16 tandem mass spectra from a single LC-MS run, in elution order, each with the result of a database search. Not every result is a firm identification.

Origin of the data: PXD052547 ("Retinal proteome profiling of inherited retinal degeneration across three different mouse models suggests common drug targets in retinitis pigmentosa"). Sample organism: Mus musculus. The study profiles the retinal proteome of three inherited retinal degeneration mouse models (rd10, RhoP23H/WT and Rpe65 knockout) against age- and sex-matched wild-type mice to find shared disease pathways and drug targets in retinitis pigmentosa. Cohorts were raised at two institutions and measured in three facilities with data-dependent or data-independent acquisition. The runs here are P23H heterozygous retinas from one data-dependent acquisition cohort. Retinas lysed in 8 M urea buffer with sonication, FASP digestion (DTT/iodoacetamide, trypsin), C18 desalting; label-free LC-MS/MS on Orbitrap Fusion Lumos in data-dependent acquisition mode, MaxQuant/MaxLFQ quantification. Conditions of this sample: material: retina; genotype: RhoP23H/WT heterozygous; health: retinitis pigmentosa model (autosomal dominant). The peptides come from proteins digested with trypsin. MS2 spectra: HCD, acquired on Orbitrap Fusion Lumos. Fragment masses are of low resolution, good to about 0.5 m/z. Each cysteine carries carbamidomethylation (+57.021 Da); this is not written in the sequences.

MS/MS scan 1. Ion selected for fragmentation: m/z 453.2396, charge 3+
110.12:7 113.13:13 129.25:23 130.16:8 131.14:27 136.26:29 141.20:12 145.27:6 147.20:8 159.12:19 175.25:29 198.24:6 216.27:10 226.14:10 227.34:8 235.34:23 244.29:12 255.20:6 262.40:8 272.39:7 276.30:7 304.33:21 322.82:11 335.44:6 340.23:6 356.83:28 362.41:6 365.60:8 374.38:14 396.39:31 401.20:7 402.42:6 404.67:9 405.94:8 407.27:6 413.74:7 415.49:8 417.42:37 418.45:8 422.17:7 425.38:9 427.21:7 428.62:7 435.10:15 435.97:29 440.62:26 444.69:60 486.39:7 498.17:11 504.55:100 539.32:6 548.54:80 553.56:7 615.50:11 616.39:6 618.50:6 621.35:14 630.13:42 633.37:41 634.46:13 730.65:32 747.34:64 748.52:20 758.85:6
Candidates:
  AGPPPEKRFDSR selected as M+1	0.95
Assignments: 129.25: b2, 175.25: y1, 198.24: a3, 226.14: b3, 417.42: b8²⁺, 548.54: b10²⁺

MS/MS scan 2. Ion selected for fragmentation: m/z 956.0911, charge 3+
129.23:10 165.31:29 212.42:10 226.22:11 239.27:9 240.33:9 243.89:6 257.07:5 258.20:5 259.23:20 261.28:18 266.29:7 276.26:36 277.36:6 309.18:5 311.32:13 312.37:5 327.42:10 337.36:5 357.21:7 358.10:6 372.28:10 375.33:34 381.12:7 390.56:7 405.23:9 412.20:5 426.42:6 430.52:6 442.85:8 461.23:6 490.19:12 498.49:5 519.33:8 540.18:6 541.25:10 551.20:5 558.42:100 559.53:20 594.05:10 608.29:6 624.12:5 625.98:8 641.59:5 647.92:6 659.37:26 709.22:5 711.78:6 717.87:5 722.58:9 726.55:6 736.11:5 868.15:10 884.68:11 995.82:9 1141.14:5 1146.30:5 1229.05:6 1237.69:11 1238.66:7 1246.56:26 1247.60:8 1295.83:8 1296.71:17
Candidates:
  M[Oxidation]QVDQEEPHTEEQQQQ[Deamidated]PQTPAENK	0.25
  M[Oxidation]QVDQEEPHTEEQQQ[Deamidated]QPQTPAENK	0.25
  M[Oxidation]QVDQEEPHTEEQQQQPQTPAENK selected as M+1	0.15
  M[Oxidation]QVDQEEPHTEEQQ[Deamidated]QQPQTPAENK	0.05
  something else	0.30
Assignments (best match): 129.23: y1-H2O, 258.20: b2-H2O, 259.23: b2-NH3, 261.28: y2, 276.26: b2, 357.21: b3-H2O, 372.28: y3-H2O, 375.33: b3, 442.85: y8²⁺, 461.23: y4, 490.19: b4, 558.42: y5, 559.53: y5 M+1, 659.37: y6, 726.55: b12-H2O²⁺, 884.68: y8, 1237.69: y21-H2O²⁺, 1246.56: y21²⁺

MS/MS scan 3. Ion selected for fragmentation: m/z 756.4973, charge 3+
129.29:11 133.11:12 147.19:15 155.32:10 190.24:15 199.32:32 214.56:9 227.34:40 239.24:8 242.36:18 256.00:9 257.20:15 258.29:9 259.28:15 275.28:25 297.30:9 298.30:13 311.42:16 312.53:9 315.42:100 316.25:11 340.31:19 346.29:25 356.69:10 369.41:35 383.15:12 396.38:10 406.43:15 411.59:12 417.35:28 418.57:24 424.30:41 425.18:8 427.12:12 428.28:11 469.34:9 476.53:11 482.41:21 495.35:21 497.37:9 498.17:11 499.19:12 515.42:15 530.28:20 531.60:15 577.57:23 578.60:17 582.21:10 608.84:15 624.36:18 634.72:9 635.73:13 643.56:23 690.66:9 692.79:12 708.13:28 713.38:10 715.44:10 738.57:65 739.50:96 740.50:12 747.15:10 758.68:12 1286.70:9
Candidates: none found

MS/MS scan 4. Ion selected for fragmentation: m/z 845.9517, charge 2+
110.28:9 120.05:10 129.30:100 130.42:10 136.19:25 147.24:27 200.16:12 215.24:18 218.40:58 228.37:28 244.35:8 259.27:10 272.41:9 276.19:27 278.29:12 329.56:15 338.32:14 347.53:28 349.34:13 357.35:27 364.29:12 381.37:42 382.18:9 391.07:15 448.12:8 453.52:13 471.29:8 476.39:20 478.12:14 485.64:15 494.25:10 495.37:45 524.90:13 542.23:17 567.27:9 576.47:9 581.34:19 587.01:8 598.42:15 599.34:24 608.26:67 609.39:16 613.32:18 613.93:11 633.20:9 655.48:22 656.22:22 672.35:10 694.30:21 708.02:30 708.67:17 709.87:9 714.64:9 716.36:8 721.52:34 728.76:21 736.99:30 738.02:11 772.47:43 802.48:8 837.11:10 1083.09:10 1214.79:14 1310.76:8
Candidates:
  FKAEHDQLLLNYAK selected as M+1	0.90
Assignments: 110.28: imm H, 129.30: y1-H2O, 136.19: imm Y, 147.24: y1, 200.16: y2-H2O, 218.40: y2, 259.27: b2-NH3, 276.19: b2, 347.53: b3, 364.29: y3-NH3, 381.37: y3, 382.18: y3 M+1, 476.39: b4, 495.37: y4, 608.26: y5 or y10²⁺, 613.32: b5, 708.02: y12²⁺, 721.52: y6, 736.99: b12²⁺, 1214.79: y10

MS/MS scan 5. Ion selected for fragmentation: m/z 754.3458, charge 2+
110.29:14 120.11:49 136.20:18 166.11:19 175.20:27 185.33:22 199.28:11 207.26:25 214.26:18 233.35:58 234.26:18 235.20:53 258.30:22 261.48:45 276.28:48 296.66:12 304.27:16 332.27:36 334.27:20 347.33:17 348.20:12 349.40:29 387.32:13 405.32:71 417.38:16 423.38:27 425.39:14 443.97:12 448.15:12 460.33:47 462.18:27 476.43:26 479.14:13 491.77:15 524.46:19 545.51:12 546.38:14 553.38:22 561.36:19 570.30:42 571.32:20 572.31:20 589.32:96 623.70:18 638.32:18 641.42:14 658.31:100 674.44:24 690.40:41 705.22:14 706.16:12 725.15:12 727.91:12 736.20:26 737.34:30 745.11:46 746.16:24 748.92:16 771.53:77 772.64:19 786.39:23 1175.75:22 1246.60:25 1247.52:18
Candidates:
  FLSNCN[Deamidated]PEQLER	0.75
  FLSN[Deamidated]CNPEQLER	0.15
  FLSNCNPEQLER selected as M+1	0.05
Assignments (best match): 175.20: y1, 233.35: a2, 304.27: y2, 417.38: y3, 443.97: y7²⁺, 462.18: b4, 545.51: y4, 674.44: y5, 737.34: b6, 745.11: prec-H2O²⁺, 771.53: y6, 772.64: y6 M+1

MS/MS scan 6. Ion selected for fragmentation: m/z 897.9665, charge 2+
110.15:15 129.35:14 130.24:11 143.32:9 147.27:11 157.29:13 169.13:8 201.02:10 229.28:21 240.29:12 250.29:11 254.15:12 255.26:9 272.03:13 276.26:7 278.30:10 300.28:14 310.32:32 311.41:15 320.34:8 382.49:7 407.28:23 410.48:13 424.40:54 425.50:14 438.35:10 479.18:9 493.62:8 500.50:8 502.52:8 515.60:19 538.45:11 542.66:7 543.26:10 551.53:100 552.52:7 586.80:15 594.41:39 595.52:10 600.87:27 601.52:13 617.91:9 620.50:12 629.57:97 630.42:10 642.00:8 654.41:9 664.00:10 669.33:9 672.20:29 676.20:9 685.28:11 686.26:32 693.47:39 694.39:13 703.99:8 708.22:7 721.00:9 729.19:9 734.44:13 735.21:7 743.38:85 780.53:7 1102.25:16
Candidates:
  RPAIFTYHDVGLNYK selected as M+1	0.30
  RPAIFTYHDVGLN[Deamidated]YK	0.20
  something else	0.50
The 1 Da shift has two readings: isotope or deamidation.
Assignments (best match): 110.15: imm H, 129.35: a1 or y1-H2O, 147.27: y1, 254.15: b2, 310.32: y2, 407.28: y3-NH3, 410.48: a4, 424.40: y3, 425.50: y3 M+1, 438.35: b4, 551.53: b9²⁺, 594.41: y5, 595.52: y5 M+1, 629.57: b11²⁺, 669.33: b6-NH3, 686.26: b6 or b12²⁺, 693.47: y6, 694.39: y6 M+1, 743.38: b13²⁺

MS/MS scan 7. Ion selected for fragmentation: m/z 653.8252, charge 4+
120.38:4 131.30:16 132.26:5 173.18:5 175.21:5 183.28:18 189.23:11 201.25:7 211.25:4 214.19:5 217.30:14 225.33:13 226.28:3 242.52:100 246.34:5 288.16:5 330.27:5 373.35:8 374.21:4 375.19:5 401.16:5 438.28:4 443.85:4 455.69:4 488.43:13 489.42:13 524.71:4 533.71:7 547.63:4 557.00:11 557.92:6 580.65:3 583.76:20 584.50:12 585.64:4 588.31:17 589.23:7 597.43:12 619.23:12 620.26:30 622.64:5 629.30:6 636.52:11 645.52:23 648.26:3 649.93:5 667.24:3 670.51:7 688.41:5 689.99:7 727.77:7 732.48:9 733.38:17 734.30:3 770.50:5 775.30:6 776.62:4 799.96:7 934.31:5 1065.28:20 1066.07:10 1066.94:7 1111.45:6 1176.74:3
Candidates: no peptide assigned

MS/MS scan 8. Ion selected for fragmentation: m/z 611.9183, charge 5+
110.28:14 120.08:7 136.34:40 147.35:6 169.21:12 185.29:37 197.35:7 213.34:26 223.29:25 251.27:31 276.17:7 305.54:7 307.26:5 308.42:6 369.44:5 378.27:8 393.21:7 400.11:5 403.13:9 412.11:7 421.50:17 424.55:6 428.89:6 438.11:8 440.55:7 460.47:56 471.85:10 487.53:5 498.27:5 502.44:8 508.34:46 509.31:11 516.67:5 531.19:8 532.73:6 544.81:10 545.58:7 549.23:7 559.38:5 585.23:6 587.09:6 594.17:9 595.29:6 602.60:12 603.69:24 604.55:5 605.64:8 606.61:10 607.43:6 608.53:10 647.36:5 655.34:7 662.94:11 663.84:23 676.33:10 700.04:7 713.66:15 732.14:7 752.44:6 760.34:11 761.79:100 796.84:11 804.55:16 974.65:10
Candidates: no reliable match

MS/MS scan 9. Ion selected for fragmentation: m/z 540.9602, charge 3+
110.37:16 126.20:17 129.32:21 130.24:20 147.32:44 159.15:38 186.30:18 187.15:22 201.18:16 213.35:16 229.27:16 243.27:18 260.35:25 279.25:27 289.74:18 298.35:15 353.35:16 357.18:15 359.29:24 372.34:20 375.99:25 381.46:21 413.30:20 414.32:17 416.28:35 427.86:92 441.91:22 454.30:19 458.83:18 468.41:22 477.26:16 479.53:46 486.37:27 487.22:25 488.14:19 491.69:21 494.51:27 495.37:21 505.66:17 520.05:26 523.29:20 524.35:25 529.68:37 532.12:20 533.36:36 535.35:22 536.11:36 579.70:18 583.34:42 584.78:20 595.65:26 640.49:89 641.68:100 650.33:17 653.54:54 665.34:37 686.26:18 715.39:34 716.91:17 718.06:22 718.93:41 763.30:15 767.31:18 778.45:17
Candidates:
  HNELTGDN[Deamidated]VGPLILK	0.65
  HN[Deamidated]ELTGDNVGPLILK	0.20
  HNELTGDNVGPLILK selected as M+1	0.10
Assignments (best match): 147.32: y1, 260.35: y2, 298.35: b5²⁺, 353.35: a3, 381.46: b3, 427.86: y8²⁺, 441.91: b8²⁺, 486.37: y4, 491.69: b9²⁺, 494.51: b4, 520.05: b10²⁺, 535.35: prec-H2O³⁺, 583.34: y5, 640.49: y6, 767.31: b7

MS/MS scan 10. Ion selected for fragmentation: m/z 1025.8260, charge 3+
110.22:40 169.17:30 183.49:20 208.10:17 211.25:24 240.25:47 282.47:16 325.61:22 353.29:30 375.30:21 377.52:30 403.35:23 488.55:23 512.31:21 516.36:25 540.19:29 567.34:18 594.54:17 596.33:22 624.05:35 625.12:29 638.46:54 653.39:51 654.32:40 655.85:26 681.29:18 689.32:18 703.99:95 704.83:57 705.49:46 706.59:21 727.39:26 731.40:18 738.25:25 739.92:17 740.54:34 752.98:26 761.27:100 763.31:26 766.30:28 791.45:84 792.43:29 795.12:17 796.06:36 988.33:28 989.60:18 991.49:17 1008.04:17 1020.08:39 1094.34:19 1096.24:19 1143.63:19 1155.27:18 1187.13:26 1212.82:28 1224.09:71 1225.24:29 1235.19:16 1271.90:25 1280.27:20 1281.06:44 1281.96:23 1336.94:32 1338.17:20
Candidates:
  IPAAYHLVSQGHMDAFLESSESPTETTR selected as M+1	0.75
  IPAAYHLVSQ[Deamidated]GHMDAFLESSESPTETTR	0.10
The 1 Da shift has two readings: isotope or deamidation.
Assignments (best match): 110.22: imm H, 211.25: b2, 353.29: b4, 377.52: y3, 516.36: b5, 653.39: b6, 761.27: b14²⁺, 766.30: b7, 791.45: y7, 792.43: y7 M+1, 1094.34: y10, 1155.27: y21²⁺, 1280.27: y23²⁺, 1336.94: y12

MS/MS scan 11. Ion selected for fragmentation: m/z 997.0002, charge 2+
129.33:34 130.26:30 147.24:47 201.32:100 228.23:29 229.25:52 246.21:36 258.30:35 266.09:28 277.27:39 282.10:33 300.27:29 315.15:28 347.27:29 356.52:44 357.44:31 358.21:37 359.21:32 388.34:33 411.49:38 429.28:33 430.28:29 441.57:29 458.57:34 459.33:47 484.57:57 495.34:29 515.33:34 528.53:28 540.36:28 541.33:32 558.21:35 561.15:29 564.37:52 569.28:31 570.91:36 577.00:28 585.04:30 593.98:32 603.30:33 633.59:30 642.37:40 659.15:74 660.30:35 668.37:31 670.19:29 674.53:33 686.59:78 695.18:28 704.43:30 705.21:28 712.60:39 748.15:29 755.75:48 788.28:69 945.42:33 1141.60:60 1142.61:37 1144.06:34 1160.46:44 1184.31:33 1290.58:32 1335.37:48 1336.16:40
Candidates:
  EAVEQFESQGVDLSN[Deamidated]IVK	0.80
  EAVEQFESQGVDLSNIVK selected as M+1	0.05
  something else	0.15
The 1 Da shift has two readings: isotope or deamidation.
Assignments (best match): 147.24: y1, 201.32: b2, 228.23: y2-H2O, 246.21: y2, 300.27: b3, 429.28: b4, 528.53: y10-H2O²⁺, 540.36: b5-NH3, 561.15: y5, 674.53: y6, 704.43: b6, 945.42: y9, 1160.46: y11

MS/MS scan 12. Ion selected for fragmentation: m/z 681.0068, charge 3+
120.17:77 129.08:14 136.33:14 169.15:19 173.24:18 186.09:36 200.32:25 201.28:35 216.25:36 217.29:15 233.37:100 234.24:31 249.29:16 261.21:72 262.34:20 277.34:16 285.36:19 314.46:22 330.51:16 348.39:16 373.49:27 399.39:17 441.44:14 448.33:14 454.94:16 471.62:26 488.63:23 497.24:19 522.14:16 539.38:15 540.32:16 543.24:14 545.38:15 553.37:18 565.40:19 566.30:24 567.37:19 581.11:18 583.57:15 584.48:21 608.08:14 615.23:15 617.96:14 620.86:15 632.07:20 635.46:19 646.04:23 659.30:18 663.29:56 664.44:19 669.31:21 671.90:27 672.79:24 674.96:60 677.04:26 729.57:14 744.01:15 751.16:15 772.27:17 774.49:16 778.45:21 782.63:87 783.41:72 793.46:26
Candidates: unidentified

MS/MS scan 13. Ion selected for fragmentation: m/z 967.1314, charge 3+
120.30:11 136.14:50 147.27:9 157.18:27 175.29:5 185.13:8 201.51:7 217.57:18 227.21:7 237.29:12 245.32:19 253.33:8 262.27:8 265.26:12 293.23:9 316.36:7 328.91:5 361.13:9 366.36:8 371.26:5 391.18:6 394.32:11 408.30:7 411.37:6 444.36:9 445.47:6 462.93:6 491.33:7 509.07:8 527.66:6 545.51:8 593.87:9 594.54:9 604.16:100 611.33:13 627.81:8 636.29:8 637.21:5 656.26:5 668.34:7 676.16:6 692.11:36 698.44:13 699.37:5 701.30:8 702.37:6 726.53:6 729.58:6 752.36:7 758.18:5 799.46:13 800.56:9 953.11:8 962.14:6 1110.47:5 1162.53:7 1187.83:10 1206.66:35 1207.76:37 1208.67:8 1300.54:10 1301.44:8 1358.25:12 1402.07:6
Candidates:
  AIYDIERPDLITYEPFYTSGYEDK selected as M+1	0.70
  something else	0.30
Assignments: 120.30: imm F, 136.14: imm Y, 147.27: y1, 157.18: a2, 185.13: b2, 262.27: y2, 593.87: b10²⁺, 604.16: y10²⁺, 611.33: y5, 668.34: y11²⁺, 692.11: b12-H2O²⁺, 698.44: y6, 699.37: y6 M+1, 701.30: b12²⁺, 799.46: y7, 962.14: y16-H2O²⁺, 1206.66: y10

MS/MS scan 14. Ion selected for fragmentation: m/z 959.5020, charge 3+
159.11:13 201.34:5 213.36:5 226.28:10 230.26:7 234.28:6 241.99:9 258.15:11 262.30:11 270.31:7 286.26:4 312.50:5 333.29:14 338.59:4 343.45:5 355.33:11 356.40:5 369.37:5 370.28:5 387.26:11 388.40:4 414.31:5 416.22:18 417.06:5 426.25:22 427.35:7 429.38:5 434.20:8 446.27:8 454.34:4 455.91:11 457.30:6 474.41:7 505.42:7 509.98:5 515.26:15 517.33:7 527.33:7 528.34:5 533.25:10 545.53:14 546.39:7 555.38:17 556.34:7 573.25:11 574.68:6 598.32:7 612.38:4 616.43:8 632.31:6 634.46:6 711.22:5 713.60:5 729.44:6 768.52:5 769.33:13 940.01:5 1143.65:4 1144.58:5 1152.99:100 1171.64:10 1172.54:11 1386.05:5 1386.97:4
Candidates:
  WAESVPQEAPGLSNTSLIILHQLEDK selected as M+1	0.30
  something else	0.70
Assignments: 159.11: imm W, 230.26: a2, 258.15: b2, 262.30: y2, 387.26: b3, 446.27: a4, 474.41: b4, 573.25: b5, 632.31: y5, 769.33: y6, 1152.99: b11

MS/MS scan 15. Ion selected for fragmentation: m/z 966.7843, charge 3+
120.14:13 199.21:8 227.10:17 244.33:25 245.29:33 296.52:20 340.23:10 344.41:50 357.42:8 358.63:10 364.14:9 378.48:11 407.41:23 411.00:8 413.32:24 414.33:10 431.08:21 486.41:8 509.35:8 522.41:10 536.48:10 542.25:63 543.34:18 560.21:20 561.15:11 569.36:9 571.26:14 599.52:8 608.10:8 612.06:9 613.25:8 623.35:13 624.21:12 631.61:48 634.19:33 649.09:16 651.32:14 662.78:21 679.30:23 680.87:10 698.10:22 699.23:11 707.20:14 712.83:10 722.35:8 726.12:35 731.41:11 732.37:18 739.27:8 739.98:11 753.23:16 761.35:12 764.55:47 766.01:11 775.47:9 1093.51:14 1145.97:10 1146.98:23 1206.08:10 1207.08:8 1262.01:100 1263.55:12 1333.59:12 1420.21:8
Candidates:
  RLSLES[Phospho]EGANEGATAAPELSALEEAFR	0.55
  RLS[Phospho]LESEGANEGATAAPELSALEEAFR	0.30
  something else	0.15
Too few site-determining ions to place the modification firmly.
Assignments (best match): 120.14: imm F, 340.23: b3-NH3, 357.42: b3, 509.35: y9-H2O²⁺, 522.41: y4, 569.36: b10²⁺, 599.52: b5, 631.61: y11²⁺, 634.19: b11²⁺ or y5-NH3, 649.09: b13-H3PO4²⁺, 651.32: y5, 698.10: b13²⁺, 739.27: b14-H2O²⁺, 753.23: y14²⁺, 764.55: y6, 1206.08: y23-H2O²⁺

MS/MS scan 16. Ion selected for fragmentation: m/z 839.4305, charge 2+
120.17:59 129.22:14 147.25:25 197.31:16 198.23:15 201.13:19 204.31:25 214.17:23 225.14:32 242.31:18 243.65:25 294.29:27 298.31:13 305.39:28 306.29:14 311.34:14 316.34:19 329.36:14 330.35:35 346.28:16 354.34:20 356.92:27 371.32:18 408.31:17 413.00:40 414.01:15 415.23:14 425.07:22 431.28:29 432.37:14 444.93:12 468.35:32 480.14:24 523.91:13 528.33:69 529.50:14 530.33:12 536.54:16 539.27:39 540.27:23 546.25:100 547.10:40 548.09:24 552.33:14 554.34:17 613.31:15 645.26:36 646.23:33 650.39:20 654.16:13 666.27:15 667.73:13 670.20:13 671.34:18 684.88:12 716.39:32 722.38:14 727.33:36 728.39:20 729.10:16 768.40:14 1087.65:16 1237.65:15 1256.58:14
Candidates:
  QSILELAQQWGEFK selected as M+1	0.30
  QSILELAQ[Deamidated]QWGEFK	0.15
  QSILELAQQ[Deamidated]WGEFK	0.10
  Q[Deamidated]SILELAQQWGEFK	0.10
  something else	0.35
Assignments (best match): 120.17: imm F, 129.22: y1-H2O, 147.25: y1, 294.29: y2, 311.34: b3-H2O, 329.36: b3, 480.14: y4, 554.34: b5-NH3, 1237.65: b11-NH3